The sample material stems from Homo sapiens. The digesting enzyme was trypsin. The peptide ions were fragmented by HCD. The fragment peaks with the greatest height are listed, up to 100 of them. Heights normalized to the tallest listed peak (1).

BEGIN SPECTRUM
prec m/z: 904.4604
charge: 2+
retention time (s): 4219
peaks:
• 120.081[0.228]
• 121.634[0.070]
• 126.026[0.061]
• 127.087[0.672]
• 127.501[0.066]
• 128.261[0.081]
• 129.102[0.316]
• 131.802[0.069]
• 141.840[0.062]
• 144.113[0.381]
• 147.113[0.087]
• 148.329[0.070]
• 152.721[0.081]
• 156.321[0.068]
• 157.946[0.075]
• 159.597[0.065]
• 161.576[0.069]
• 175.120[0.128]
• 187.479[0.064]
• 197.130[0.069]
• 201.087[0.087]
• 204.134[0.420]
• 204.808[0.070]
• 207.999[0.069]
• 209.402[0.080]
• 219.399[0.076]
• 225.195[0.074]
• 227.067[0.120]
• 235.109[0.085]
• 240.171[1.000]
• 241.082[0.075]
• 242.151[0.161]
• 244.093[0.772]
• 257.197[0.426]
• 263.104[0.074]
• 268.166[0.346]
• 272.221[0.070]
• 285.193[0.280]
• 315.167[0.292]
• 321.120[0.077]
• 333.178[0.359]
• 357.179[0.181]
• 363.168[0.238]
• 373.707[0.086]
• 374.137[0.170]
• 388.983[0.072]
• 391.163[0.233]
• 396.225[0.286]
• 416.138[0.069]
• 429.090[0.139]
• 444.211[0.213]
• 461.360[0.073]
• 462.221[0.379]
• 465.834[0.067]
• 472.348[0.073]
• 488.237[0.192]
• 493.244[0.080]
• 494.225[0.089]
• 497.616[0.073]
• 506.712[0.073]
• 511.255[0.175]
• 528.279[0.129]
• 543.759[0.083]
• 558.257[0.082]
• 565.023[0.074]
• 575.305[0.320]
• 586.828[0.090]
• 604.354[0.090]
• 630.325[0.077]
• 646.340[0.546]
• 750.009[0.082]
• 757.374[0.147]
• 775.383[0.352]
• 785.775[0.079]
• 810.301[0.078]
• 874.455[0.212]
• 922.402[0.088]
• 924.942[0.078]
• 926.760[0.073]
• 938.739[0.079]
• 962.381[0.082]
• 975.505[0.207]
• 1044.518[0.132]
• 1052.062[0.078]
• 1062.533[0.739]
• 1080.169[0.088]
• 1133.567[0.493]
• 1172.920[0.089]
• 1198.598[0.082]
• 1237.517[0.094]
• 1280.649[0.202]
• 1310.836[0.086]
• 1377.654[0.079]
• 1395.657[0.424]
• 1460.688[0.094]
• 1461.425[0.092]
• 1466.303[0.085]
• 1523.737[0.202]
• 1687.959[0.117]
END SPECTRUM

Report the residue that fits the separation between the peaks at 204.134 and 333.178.
The match is glutamate (E): gap 129.044, residue mass 129.043.

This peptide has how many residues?
16 residues long.

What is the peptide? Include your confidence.
1) [Carbamyl]-KLQDFASTVEALEEGK	high, 98%

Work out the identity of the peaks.
244.093 int QD, 1062.533 y(10), 646.340 y(6), 1133.567 y(11), 257.197 a(2), 1395.657 y(13), 204.134 y(2), 144.113 a(1), 462.221 y(4), 333.178 y(3), 775.383 y(7), 268.166 b(2)-NH3, 575.305 y(5), 129.102 y(1)-H2O, 315.167 y(3)-H2O, 396.225 b(3)-NH3, 285.193 b(2), 391.163 int QDF, 120.081 imm F, 444.211 y(4)-H2O, 874.455 y(8), 975.505 y(9), 1523.737 y(14), 1280.649 y(12), 357.179 int LQD, 511.255 b(4)-NH3, 242.151 int LQ, 757.374 y(7)-H2O, 1044.518 y(10)-H2O, 528.279 b(4), 147.113 y(1), 201.087 int EA, 235.109 int DF-CO, 1377.654 y(13)-H2O, 263.104 int DF